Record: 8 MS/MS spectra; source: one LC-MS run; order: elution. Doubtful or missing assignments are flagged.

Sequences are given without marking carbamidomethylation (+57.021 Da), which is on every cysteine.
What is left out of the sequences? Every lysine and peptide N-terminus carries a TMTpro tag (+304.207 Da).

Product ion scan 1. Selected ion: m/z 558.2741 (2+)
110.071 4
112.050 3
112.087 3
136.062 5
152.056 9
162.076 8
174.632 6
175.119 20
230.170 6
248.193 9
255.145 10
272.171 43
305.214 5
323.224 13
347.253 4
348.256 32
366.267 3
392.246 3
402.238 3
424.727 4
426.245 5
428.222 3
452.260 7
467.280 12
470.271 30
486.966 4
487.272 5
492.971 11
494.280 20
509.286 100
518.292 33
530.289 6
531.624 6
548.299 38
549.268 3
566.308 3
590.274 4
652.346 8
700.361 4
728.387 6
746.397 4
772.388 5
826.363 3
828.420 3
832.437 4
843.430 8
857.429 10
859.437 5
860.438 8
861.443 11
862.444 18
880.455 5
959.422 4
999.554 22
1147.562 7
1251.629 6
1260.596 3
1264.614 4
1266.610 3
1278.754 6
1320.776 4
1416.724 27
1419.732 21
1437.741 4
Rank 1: SSS(ph)PTPR (confidence 0.80) / SS(ph)SPTPR (confidence 0.10) / SSSPT(ph)PR (confidence 0.05)
The site of the modification is ambiguous.
Observed mass: 1114.534 Da
Matched peaks (first sequence):
110.071 4 ?
112.050 3 ?
112.087 3 imm(R-NH3)
136.062 5 ?
152.056 9 ?
162.076 8 ?
174.632 6 ?
175.119 20 y1
230.170 6 ?
248.193 9 ?
255.145 10 y2-NH3
272.171 43 y2
305.214 5 intact tag
323.224 13 ?
347.253 4 ?
348.256 32 ?
366.267 3 ?
392.246 3 b1
402.238 3 ?
424.727 4 ?
426.245 5 ?
428.222 3 ?
452.260 7 y4-H2O
467.280 12 ?
470.271 30 y4
486.966 4 ?
487.272 5 ?
492.971 11 ?
494.280 20 ?
509.286 100 precursor-H3PO4++
518.292 33 ?
530.289 6 ?
531.624 6 ?
548.299 38 b3-H3PO4
549.268 3 precursor-H2O++
566.308 3 ?
590.274 4 ?
652.346 8 ?
700.361 4 ?
728.387 6 ?
746.397 4 b5-H3PO4
772.388 5 ?
826.363 3 b5-H2O
828.420 3 ?
832.437 4 ?
843.430 8 ?
857.429 10 ?
859.437 5 ?
860.438 8 ?
861.443 11 ?
862.444 18 ?
880.455 5 ?
959.422 4 ?
999.554 22 ?
1147.562 7 ?
1251.629 6 ?
1260.596 3 ?
1264.614 4 ?
1266.610 3 ?
1278.754 6 ?
1320.776 4 ?
1416.724 27 ?
1419.732 21 ?
1437.741 4 ?

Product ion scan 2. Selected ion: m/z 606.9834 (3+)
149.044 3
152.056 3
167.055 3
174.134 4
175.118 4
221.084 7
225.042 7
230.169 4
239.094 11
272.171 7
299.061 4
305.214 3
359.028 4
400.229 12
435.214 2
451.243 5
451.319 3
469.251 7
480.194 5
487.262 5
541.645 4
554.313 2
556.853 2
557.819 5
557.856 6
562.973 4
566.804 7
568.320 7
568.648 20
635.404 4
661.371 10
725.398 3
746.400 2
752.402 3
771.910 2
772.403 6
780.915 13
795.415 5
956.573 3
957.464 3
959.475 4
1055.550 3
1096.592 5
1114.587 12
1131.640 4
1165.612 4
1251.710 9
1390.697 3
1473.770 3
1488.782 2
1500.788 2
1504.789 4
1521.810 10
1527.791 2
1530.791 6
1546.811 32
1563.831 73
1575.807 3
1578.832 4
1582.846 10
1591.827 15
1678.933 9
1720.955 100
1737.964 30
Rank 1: KEDQDRS(ph)PR (confidence 0.90)
Formula: C60[13C]14H126N19[15N]4O27P
Explained intensity: 3%
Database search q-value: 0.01
Observed mass: 1817.928 Da
Order not shown by the fragments: K1-S7
Matched peaks:
149.044 3 ?
152.056 3 ?
167.055 3 ?
174.134 4 ?
175.118 4 y1
221.084 7 ?
225.042 7 ?
230.169 4 ?
239.094 11 ?
272.171 7 y2
299.061 4 ?
305.214 3 intact tag
359.028 4 ?
400.229 12 ?
435.214 2 ?
451.243 5 ?
451.319 3 ?
469.251 7 ?
480.194 5 ?
487.262 5 ?
541.645 4 ?
554.313 2 ?
556.853 2 ?
557.819 5 ?
557.856 6 ?
562.973 4 ?
566.804 7 ?
568.320 7 ?
568.648 20 ?
635.404 4 ?
661.371 10 ?
725.398 3 b7-H3PO4++
746.400 2 ?
752.402 3 ?
771.910 2 ?
772.403 6 ?
780.915 13 ?
795.415 5 ?
956.573 3 ?
957.464 3 ?
959.475 4 ?
1055.550 3 ?
1096.592 5 ?
1114.587 12 ?
1131.640 4 ?
1165.612 4 ?
1251.710 9 ?
1390.697 3 ?
1473.770 3 ?
1488.782 2 ?
1500.788 2 ?
1504.789 4 ?
1521.810 10 ?
1527.791 2 ?
1530.791 6 ?
1546.811 32 ?
1563.831 73 ?
1575.807 3 ?
1578.832 4 ?
1582.846 10 ?
1591.827 15 ?
1678.933 9 ?
1720.955 100 ?
1737.964 30 ?

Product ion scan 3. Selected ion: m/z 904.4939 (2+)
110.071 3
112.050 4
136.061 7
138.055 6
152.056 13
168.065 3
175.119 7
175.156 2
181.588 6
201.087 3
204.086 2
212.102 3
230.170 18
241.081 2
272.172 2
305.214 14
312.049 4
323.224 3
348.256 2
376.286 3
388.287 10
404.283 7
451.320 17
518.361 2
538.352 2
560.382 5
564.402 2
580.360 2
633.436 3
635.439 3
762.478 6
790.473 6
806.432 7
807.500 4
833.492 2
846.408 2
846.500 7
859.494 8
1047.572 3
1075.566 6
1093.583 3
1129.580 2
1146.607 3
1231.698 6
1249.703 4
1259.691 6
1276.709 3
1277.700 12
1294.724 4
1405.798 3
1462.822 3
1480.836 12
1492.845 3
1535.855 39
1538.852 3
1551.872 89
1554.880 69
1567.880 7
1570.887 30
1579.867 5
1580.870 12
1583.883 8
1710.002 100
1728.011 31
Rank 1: VRTES(ph)SEALK (confidence 0.45) / VRTESS(ph)EALK (confidence 0.40)
The site of the modification is ambiguous.
Observed mass: 1806.973 Da
Matched peaks (first sequence):
110.071 3 ?
112.050 4 ?
136.061 7 ?
138.055 6 ?
152.056 13 ?
168.065 3 ?
175.119 7 ?
175.156 2 ?
181.588 6 ?
201.087 3 ?
204.086 2 ?
212.102 3 ?
230.170 18 ?
241.081 2 ?
272.172 2 ?
305.214 14 intact tag
312.049 4 ?
323.224 3 ?
348.256 2 ?
376.286 3 a1
388.287 10 ?
404.283 7 b1
451.320 17 y1
518.361 2 ?
538.352 2 ?
560.382 5 b2
564.402 2 y2
580.360 2 ?
633.436 3 a3
635.439 3 y3
762.478 6 a4
790.473 6 b4
806.432 7 ?
807.500 4 ?
833.492 2 ?
846.408 2 ?
846.500 7 ?
859.494 8 b5-H3PO4
1047.572 3 ?
1075.566 6 b7-H3PO4
1093.583 3 ?
1129.580 2 ?
1146.607 3 b8-H3PO4
1231.698 6 ?
1249.703 4 ?
1259.691 6 b9-H3PO4
1276.709 3 ?
1277.700 12 ?
1294.724 4 ?
1405.798 3 ?
1462.822 3 ?
1480.836 12 ?
1492.845 3 ?
1535.855 39 ?
1538.852 3 ?
1551.872 89 ?
1554.880 69 ?
1567.880 7 ?
1570.887 30 ?
1579.867 5 ?
1580.870 12 ?
1583.883 8 ?
1710.002 100 ?
1728.011 31 ?

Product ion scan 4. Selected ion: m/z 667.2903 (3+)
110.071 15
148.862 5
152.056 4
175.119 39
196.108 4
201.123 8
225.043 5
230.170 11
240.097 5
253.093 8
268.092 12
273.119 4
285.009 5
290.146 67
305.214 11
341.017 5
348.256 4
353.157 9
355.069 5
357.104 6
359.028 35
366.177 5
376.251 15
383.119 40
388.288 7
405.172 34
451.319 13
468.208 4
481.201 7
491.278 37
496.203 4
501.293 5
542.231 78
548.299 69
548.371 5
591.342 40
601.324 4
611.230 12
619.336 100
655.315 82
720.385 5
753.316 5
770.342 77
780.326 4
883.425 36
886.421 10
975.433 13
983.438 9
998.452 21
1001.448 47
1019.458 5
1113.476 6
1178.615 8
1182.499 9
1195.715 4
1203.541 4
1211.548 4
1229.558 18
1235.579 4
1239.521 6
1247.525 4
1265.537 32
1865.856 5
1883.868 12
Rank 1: ADGATS(ph)DDLDLHDDR (confidence 0.99)
Formula: C71[13C]7H124N21[15N]2O36P
Explained intensity: 67%
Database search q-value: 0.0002
Observed mass: 1998.849 Da
Order not shown by the fragments: none
Matched peaks:
110.071 15 imm(H)
148.862 5 ?
152.056 4 ?
175.119 39 y1
196.108 4 ?
201.123 8 ?
225.043 5 ?
230.170 11 ?
240.097 5 ?
253.093 8 internal HD
268.092 12 ?
273.119 4 y2-NH3
285.009 5 ?
290.146 67 y2
305.214 11 intact tag
341.017 5 ?
348.256 4 a1
353.157 9 ?
355.069 5 ?
357.104 6 ?
359.028 35 ?
366.177 5 internal DLH
376.251 15 b1
383.119 40 ?
388.288 7 ?
405.172 34 y3
451.319 13 ?
468.208 4 ?
481.201 7 internal DLHD
491.278 37 b2
496.203 4 ?
501.293 5 ?
542.231 78 y4
548.299 69 b3
548.371 5 ?
591.342 40 a4
601.324 4 b4-H2O
611.230 12 ?
619.336 100 b4
655.315 82 y5
720.385 5 b5
753.316 5 y6-NH3
770.342 77 y6
780.326 4 ?
883.425 36 y7
886.421 10 ?
975.433 13 ?
983.438 9 ?
998.452 21 y8
1001.448 47 ?
1019.458 5 b8-H3PO4
1113.476 6 y9
1178.615 8 ?
1182.499 9 y10-H3PO4
1195.715 4 ?
1203.541 4 ?
1211.548 4 ?
1229.558 18 ?
1235.579 4 ?
1239.521 6 ?
1247.525 4 ?
1265.537 32 ?
1865.856 5 ?
1883.868 12 ?

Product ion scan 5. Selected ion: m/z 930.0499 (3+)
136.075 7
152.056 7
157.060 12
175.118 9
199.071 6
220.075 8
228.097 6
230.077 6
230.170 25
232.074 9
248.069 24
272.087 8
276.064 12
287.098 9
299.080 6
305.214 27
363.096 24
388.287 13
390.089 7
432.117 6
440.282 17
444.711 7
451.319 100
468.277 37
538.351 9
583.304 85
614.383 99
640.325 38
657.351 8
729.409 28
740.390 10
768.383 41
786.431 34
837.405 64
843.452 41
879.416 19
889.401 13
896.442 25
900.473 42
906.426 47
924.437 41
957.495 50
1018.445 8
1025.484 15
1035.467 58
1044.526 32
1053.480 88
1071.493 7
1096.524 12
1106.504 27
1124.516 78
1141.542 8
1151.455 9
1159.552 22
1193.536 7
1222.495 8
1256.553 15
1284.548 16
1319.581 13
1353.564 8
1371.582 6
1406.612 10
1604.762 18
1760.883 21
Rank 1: YDGQS(ph)SEACSCDSGGGGDYK (confidence 0.75) / YDGQSS(ph)EACSCDSGGGGDYK (confidence 0.25)
The site of the modification is ambiguous.
Observed mass: 2787.128 Da
Matched peaks (first sequence):
136.075 7 imm(Y)
152.056 7 ?
157.060 12 ?
175.118 9 ?
199.071 6 ?
220.075 8 internal CS-CO
228.097 6 ?
230.077 6 internal GGD
230.170 25 ?
232.074 9 internal AC
248.069 24 internal CS
272.087 8 ?
276.064 12 internal CD
287.098 9 internal GGGD
299.080 6 ?
305.214 27 intact tag
363.096 24 internal SCD
388.287 13 ?
390.089 7 ?
432.117 6 ?
440.282 17 a1
444.711 7 ?
451.319 100 y1
468.277 37 b1
538.351 9 ?
583.304 85 b2
614.383 99 y2
640.325 38 b3
657.351 8 ?
729.409 28 y3
740.390 10 a4
768.383 41 b4
786.431 34 y4
837.405 64 b5-H3PO4
843.452 41 y5
879.416 19 ?
889.401 13 ?
896.442 25 ?
900.473 42 y6
906.426 47 ?
924.437 41 b6-H3PO4
957.495 50 y7
1018.445 8 ?
1025.484 15 ?
1035.467 58 ?
1044.526 32 y8
1053.480 88 b7-H3PO4
1071.493 7 ?
1096.524 12 ?
1106.504 27 ?
1124.516 78 b8-H3PO4
1141.542 8 y9-H2O
1151.455 9 b7
1159.552 22 y9
1193.536 7 ?
1222.495 8 b8
1256.553 15 ?
1284.548 16 b9-H3PO4
1319.581 13 y10
1353.564 8 ?
1371.582 6 b10-H3PO4
1406.612 10 y11
1604.762 18 ?
1760.883 21 ?

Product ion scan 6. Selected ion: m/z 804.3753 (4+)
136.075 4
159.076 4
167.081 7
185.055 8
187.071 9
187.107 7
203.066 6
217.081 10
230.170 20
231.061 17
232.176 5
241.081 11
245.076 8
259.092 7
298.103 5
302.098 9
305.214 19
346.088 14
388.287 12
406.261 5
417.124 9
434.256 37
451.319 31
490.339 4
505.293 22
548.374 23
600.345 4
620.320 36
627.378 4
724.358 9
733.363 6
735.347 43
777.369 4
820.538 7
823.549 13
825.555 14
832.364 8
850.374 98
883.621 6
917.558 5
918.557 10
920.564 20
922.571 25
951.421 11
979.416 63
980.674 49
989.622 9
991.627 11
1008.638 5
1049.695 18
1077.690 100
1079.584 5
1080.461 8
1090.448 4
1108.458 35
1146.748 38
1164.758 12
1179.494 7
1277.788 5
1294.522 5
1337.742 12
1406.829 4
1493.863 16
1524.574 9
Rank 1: EADDDEEADDDVSEMPS(ph)PKK (confidence 0.99)
Formula: C112[13C]21H212N25[15N]6O55PS
Explained intensity: 66%
Observed mass: 3213.472 Da
Order not shown by the fragments: V12-S17
Matched peaks:
136.075 4 ?
159.076 4 internal AD-CO
167.081 7 ?
185.055 8 ?
187.071 9 internal AD
187.107 7 internal VS
203.066 6 internal DD-CO
217.081 10 internal SE
230.170 20 ?
231.061 17 internal DD
232.176 5 ?
241.081 11 internal EE-H2O
245.076 8 internal DE
259.092 7 internal EE
298.103 5 ?
302.098 9 internal ADD
305.214 19 intact tag
346.088 14 internal DDD
388.287 12 ?
406.261 5 a1
417.124 9 internal ADDD
434.256 37 b1
451.319 31 y1
490.339 4 ?
505.293 22 b2
548.374 23 ?
600.345 4 ?
620.320 36 b3
627.378 4 ?
724.358 9 ?
733.363 6 ?
735.347 43 b4
777.369 4 ?
820.538 7 ?
823.549 13 ?
825.555 14 ?
832.364 8 b5-H2O
850.374 98 b5
883.621 6 y2
917.558 5 ?
918.557 10 ?
920.564 20 ?
922.571 25 ?
951.421 11 a6
979.416 63 b6
980.674 49 y3
989.622 9 ?
991.627 11 ?
1008.638 5 ?
1049.695 18 y4-H3PO4
1077.690 100 ?
1079.584 5 ?
1080.461 8 a7
1090.448 4 b7-H2O
1108.458 35 b7
1146.748 38 y5-H3PO4
1164.758 12 ?
1179.494 7 b8
1277.788 5 y6-H3PO4
1294.522 5 b9
1337.742 12 ?
1406.829 4 y7-H3PO4
1493.863 16 y8-H3PO4
1524.574 9 b11

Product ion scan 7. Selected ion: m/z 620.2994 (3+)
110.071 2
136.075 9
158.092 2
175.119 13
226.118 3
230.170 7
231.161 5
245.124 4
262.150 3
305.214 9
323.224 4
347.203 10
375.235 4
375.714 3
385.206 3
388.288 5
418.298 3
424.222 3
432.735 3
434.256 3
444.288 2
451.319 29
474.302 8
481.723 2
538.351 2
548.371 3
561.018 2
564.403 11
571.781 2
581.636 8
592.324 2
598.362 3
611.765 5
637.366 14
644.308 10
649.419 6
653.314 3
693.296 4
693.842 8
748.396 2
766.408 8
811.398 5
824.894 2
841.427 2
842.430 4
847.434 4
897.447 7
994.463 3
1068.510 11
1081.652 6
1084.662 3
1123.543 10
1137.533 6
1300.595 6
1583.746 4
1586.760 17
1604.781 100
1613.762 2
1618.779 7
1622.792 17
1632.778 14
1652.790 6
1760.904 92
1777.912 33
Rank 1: RYS(ph)GNMEYVISR (confidence 0.99)
Formula: C71[13C]7H125N20[15N]2O26PS
Explained intensity: 27%
Observed mass: 1857.876 Da
Order not shown by the fragments: Y2-S3, G4-N5
Matched peaks:
110.071 2 ?
136.075 9 imm(Y)
158.092 2 y1-NH3
175.119 13 y1
226.118 3 ?
230.170 7 ?
231.161 5 b1++
245.124 4 y2-NH3
262.150 3 y2
305.214 9 intact tag
323.224 4 ?
347.203 10 b3-H3PO4++
375.235 4 y3
375.714 3 b4-H3PO4++
385.206 3 ?
388.288 5 ?
418.298 3 ?
424.222 3 ?
432.735 3 b5-H3PO4++
434.256 3 ?
444.288 2 ?
451.319 29 ?
474.302 8 y4
481.723 2 b5++
538.351 2 ?
548.371 3 ?
561.018 2 ?
564.403 11 ?
571.781 2 ?
581.636 8 ?
592.324 2 ?
598.362 3 ?
611.765 5 b7++
637.366 14 y5
644.308 10 b8-H3PO4++
649.419 6 ?
653.314 3 ?
693.296 4 b8++
693.842 8 b9-H3PO4++
748.396 2 y6-H2O
766.408 8 y6
811.398 5 ?
824.894 2 ?
841.427 2 ?
842.430 4 ?
847.434 4 ?
897.447 7 y7
994.463 3 y8-NH3
1068.510 11 y9
1081.652 6 ?
1084.662 3 ?
1123.543 10 ?
1137.533 6 y10-H3PO4
1300.595 6 y11-H3PO4
1583.746 4 ?
1586.760 17 ?
1604.781 100 ?
1613.762 2 ?
1618.779 7 ?
1622.792 17 ?
1632.778 14 ?
1652.790 6 ?
1760.904 92 ?
1777.912 33 ?

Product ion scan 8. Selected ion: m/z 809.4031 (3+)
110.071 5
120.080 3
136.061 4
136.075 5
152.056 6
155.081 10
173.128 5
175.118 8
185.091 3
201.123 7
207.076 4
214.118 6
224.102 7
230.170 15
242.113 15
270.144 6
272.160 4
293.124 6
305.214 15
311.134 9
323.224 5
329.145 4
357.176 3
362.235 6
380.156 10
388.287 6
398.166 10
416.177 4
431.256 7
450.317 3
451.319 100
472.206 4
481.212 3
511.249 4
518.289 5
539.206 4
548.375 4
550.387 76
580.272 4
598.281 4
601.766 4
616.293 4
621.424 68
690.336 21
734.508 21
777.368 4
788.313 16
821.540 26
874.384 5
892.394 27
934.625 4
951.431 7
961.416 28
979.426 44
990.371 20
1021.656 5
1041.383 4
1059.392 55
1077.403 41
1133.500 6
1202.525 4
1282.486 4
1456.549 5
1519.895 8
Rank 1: GS(ph)SGDSDSPGSSSLSLAVK (confidence 0.70) / GSS(ph)GDSDSPGSSSLSLAVK (confidence 0.30)
The site of the modification is ambiguous.
Observed mass: 2425.187 Da
Matched peaks (first sequence):
110.071 5 ?
120.080 3 ?
136.061 4 ?
136.075 5 ?
152.056 6 ?
155.081 10 internal PG
173.128 5 internal SL-CO
175.118 8 ?
185.091 3 internal SP
201.123 7 internal SL
207.076 4 ?
214.118 6 ?
224.102 7 internal SPG-H2O
230.170 15 ?
242.113 15 internal SPG
270.144 6 ?
272.160 4 internal SLA
293.124 6 ?
305.214 15 intact tag
311.134 9 ?
323.224 5 ?
329.145 4 internal SPGS
357.176 3 ?
362.235 6 b1
380.156 10 ?
388.287 6 ?
398.166 10 ?
416.177 4 internal PGSSS
431.256 7 b2-H3PO4
450.317 3 ?
451.319 100 y1
472.206 4 ?
481.212 3 ?
511.249 4 ?
518.289 5 b3-H3PO4
539.206 4 ?
548.375 4 ?
550.387 76 y2
580.272 4 ?
598.281 4 ?
601.766 4 ?
616.293 4 ?
621.424 68 y3
690.336 21 b5-H3PO4
734.508 21 y4
777.368 4 b6-H3PO4
788.313 16 b5
821.540 26 y5
874.384 5 ?
892.394 27 b7-H3PO4
934.625 4 y6
951.431 7 ?
961.416 28 ?
979.426 44 b8-H3PO4
990.371 20 b7
1021.656 5 y7
1041.383 4 ?
1059.392 55 b8-H2O
1077.403 41 b8
1133.500 6 b10-H3PO4
1202.525 4 ?
1282.486 4 ?
1456.549 5 ?
1519.895 8 ?

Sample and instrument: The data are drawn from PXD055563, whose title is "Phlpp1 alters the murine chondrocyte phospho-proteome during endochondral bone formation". Taxonomy: Mus musculus. Experimental condition: material: chondrocytes; extract: phosphopeptide enriched (Fe-NTA); fraction: 08. The proteins underwent trypsin digestion. What were the spectra measured on? Orbitrap Fusion Lumos.